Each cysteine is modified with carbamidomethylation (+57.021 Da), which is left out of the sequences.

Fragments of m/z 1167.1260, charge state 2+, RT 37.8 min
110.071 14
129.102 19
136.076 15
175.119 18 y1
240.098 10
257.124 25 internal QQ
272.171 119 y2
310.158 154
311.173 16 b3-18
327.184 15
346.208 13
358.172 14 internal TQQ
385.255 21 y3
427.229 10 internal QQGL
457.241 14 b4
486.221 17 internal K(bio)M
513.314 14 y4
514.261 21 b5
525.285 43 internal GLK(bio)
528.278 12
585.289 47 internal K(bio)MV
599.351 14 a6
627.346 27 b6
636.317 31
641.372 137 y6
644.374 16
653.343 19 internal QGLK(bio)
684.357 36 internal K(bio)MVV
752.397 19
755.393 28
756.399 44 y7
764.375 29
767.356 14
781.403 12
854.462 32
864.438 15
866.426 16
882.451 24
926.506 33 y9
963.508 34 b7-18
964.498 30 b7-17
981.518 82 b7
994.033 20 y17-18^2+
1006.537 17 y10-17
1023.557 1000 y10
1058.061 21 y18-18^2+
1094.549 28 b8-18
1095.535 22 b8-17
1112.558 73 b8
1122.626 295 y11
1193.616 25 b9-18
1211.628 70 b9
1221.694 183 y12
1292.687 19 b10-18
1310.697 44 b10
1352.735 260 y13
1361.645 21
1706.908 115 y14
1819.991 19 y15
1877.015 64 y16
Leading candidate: VTQQGLK(bio)MVVPGLDGAQIPR
Match confidence: 90%
Chemical formula: C102H173N29O29S2
Precursor mass error: -0.9 ppm
Intensity explained: 86%
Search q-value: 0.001
Measured neutral mass: 2332.237 Da

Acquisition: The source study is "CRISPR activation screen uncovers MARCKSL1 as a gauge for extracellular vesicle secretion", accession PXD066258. Biological source: Homo sapiens. The study asks how cells balance plasma membrane budding and late endosome fusion in extracellular vesicle release, following up a CRISPRa screen that identified MARCKSL1 as a regulator of CD63 surface display. These runs are gel bands from TurboID proximity biotinylation pull-downs used to find MARCKSL1 interaction partners in human cells. TurboID streptavidin pull-down gel bands; reduction, alkylation, in-gel trypsin digestion. enzyme=trypsin. The spectra were recorded with HCD fragmentation.